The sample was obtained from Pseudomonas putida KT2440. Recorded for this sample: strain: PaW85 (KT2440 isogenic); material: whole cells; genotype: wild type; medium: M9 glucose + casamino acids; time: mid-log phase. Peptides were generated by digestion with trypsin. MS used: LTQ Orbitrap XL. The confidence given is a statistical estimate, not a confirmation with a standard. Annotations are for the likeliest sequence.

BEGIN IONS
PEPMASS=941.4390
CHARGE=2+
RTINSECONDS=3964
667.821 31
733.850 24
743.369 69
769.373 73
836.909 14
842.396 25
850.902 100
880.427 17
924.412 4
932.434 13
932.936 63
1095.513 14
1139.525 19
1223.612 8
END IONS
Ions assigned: 667.82 -> b12-H2O++, 733.85 -> b13++, 743.37 -> b7+, 769.37 -> b14++, 842.40 -> b15-NH3++, 850.90 -> b15++, 880.43 -> b8+, 932.43 -> precursor-H2O++, 932.94 -> precursor-NH3++, 1095.51 -> b10+, 1223.61 -> b11+
Ranked matches:
#1 GVRDVTDHSQKENAYY - 90%
Monoisotopic mass: 1880.8653 Da; Share of listed intensity explained: 92%; Cleavages seen: 7 of 15; Protein: Fe/S biogenesis protein NfuA (nfuA, Q88KB2); Protein positions: 179-194